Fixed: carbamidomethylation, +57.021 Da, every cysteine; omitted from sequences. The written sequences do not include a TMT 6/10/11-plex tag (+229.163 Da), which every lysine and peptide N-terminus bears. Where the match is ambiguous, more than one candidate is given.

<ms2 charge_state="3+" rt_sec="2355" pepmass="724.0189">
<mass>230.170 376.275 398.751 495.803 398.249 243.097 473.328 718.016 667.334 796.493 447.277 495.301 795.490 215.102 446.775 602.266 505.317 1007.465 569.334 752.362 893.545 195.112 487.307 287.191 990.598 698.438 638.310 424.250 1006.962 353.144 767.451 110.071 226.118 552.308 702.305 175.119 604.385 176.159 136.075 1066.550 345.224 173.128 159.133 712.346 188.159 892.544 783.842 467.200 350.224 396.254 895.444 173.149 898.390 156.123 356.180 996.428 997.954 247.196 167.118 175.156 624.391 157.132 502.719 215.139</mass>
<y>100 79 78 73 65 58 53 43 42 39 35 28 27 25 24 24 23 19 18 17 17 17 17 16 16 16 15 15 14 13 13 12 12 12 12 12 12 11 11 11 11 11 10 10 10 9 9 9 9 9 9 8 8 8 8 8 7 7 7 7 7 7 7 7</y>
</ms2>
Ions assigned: tag ion = 230.17, y1 = 376.28, p-18(3+) = 718.02, b4 = 667.33, b9(2+) = 602.27, y2 = 505.32, y11(2+) = 752.36, y2-18 = 487.31, b1 = 287.19, b2 = 424.25, y4 = 767.45, imm. H = 110.07, b3 = 552.31, b11(2+) = 702.31, y3 = 604.39, imm. Y = 136.08, b12(2+) = 783.84, b6(2+) = 467.20, a2 = 396.25, b7(2+) = 502.72
Proposed peptide: GHQDVEAAQAEYVEK with a calcium ion in place of two protons (+37.947 Da); the site is not settled (confidence 0.90)
Protein match: Propionyl-CoA carboxylase beta chain, mitochondrial (Pccb, Q99MN9); Location: 477-491

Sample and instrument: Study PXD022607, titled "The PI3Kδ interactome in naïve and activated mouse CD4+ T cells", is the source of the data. The sample under study is from Mus musculus. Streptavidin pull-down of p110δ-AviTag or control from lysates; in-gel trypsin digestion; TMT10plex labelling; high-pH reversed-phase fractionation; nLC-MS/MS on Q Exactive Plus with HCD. Digestion protease: trypsin. Data were collected with HCD fragmentation on Q Exactive Plus.